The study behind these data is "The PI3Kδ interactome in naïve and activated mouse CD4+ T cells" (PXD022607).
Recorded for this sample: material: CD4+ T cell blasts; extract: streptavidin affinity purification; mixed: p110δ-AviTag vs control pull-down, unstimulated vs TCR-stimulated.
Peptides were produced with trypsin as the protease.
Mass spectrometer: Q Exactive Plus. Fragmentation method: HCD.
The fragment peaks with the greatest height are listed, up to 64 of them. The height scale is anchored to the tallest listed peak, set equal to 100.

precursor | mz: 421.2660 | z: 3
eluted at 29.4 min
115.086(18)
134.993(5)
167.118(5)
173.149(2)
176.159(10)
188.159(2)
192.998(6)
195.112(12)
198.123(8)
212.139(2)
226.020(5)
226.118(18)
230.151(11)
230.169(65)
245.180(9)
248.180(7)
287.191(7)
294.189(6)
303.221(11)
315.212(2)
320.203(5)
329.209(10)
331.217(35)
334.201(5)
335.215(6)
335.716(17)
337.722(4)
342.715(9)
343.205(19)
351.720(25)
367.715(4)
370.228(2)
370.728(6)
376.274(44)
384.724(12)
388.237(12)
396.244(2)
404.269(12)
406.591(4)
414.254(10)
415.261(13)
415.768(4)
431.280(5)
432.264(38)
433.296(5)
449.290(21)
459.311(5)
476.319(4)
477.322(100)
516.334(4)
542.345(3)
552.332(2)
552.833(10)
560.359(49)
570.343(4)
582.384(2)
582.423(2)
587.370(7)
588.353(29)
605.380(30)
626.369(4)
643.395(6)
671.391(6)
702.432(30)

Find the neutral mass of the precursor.
1260.776 Da, i.e. (m/z − 1.00728) × 3.

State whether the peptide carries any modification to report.
Yes. To be listed: a TMT 6/10/11-plex tag on K3 and a TMT 6/10/11-plex tag on K7.

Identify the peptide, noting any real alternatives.
TTK(tmt)PQTK(tmt), 95%

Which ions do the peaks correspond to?
| m/z | ion |
|---|---|
| 477.322 | y2 |
| 230.169 | whole tag |
| 560.359 | b3 |
| 376.274 | y1 |
| 702.432 | y4 |
| 605.380 | y3 |
| 588.353 | y3-17 |
| 351.720 | y4(2+) |
| 343.205 | y4-17(2+) |
| 226.118 | int PQ |
| 415.261 | precursor-18(3+) |
| 384.724 | b5-17(2+) |
| 329.209 | b4(2+) |
| 342.715 | y4-18(2+) |
| 198.123 | int PQ-28 |
| 587.370 | y3-18 |
| 294.189 | y3-18(2+) |
| 320.203 | b4-18(2+) |
| 459.311 | y2-18 |
| 542.345 | b3-18 |

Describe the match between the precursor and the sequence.
With a calculated m/z of 421.2675, the error comes to -3.6 ppm.

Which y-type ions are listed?
y1, y2, y3 and y4.

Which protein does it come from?
Phosphatidylinositol 4,5-bisphosphate 3-kinase catalytic subunit delta isoform (Pik3cd, O35904), residues 705 to 711 (shared; other genes: 1).

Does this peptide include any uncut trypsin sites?
No, none.